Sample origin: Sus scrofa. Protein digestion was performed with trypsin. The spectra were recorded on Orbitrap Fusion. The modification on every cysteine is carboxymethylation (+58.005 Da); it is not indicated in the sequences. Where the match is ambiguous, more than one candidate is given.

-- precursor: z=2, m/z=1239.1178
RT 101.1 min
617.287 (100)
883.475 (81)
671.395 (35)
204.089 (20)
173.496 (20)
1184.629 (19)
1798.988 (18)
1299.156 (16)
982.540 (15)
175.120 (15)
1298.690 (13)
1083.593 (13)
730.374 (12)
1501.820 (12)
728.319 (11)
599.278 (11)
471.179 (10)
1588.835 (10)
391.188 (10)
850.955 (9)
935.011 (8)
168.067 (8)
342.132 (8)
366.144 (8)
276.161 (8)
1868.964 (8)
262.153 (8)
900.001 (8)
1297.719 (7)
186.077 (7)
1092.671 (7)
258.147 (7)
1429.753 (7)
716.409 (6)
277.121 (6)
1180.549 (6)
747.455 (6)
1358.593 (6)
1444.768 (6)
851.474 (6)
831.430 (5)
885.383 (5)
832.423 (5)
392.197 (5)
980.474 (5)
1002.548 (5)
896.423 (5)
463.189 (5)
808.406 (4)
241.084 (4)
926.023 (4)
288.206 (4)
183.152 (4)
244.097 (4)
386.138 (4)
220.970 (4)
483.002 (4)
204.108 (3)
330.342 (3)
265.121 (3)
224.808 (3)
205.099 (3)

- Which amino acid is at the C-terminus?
  The residue is arginine (R).

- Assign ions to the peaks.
  175.120  y1 +R
288.206  y2 +L
671.395  y6
883.475  y8 +PD
982.540  y9 +V
1083.593  y10 +T
1184.629  y11 +T
1297.719  y12 +L
1444.768  y13 +F
1501.820  y14 +G
1588.835  y15 +S
851.474  y16++ +L
1798.988  y17 +P
900.001  y17++
205.099  b2 +GF
463.189  b4 +EE
1180.549  b11
258.147  int. LSG

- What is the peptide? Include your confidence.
  GFEESEPLSGFLTTVPDGPTQLR - 0.99

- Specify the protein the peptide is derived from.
  Tenascin XB (TNXB, K7GRK7), residues 3863 to 3885 (other genes whose proteins hold it: 1).

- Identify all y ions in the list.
  y1, y2, y6, y8, y9, y10, y11, y12, y13, y14, y15, y16 and y17.

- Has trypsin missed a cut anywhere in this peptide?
  None.